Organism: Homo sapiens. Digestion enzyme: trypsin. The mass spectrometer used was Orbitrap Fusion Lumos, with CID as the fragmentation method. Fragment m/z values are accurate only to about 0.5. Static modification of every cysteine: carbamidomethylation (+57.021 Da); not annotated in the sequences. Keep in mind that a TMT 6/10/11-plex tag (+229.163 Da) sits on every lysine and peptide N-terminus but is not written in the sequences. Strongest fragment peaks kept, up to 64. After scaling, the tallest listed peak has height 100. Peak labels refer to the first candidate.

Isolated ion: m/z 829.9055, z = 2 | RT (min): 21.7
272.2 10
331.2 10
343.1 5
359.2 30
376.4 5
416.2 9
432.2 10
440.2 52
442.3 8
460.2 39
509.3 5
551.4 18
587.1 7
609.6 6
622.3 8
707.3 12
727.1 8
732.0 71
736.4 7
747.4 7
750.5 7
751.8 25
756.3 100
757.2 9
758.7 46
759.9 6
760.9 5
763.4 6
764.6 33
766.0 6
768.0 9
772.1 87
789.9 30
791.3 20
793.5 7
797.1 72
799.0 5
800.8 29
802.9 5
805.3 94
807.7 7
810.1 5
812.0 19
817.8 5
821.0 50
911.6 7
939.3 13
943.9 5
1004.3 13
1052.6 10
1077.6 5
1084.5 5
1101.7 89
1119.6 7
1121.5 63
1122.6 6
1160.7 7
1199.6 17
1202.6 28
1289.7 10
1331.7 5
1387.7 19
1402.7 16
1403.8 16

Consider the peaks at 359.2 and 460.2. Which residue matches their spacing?
The gap comes to 101.0. The residue that fits is threonine (T), residue mass 101.0.

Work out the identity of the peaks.
y2+ = 272.2, a1+ = 331.2, y3+ = 343.1, b1+ = 359.2, a2+ = 432.2, y4+ = 440.2, b2-H2O+ = 442.3, b2+ = 460.2, y5-H3PO4+ = 509.3, y11-H3PO4++ = 551.4, y6-H3PO4+ = 622.3, y7-H3PO4+ = 736.4, b5-H2O+ = 750.5, y8-H3PO4+ = 793.5, prec-H2O++ = 821.0, a7+ = 911.6, b8+ = 1052.6, y10-H2O+ = 1084.5, b9-H3PO4+ = 1121.5, b9-H3PO4+ isotope = 1122.6, y11+ = 1199.6, y12-H3PO4+ = 1202.6, b11-H3PO4+ = 1289.7, b11+ = 1387.7

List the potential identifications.
ETPPNGNLS[+79.9663]PAPR - 99%